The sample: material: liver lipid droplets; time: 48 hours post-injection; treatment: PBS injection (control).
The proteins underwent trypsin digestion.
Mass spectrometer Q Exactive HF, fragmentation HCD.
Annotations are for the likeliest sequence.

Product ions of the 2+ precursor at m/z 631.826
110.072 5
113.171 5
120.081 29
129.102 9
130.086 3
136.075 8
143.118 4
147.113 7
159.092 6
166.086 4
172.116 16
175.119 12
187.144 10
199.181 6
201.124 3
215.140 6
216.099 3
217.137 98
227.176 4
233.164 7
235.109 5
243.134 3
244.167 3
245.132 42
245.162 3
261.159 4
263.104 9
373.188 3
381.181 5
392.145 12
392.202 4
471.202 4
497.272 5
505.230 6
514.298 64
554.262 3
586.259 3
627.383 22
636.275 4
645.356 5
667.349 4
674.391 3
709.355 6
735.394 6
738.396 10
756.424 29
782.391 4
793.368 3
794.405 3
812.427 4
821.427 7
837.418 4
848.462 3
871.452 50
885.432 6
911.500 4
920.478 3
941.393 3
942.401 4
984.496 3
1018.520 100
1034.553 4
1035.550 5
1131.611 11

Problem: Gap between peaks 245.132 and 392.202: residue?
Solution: Measured gap 147.070 versus residue mass 147.068: a match to phenylalanine (F).

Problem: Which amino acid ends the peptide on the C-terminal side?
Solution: Arginine, R.

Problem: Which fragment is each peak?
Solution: 120.081 [Imm-F] | 175.119 [y1] | 215.140 [int EI-CO] | 217.137 [a2] | 233.164 [int LF-CO] | 235.109 [int FD-CO] | 243.134 [int EI] | 245.132 [b2] | 261.159 [int LF] | 263.104 [int FD] | 392.145 [int FDE] | 392.202 [b3] | 497.272 [y4-NH3] | 505.230 [int LFDE] | 514.298 [y4] | 627.383 [y5] | 636.275 [b5] | 756.424 [y6] | 871.452 [y7] | 1018.520 [y8] | 1131.611 [y9]

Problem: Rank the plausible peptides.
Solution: MLFDEIPLER [0.99]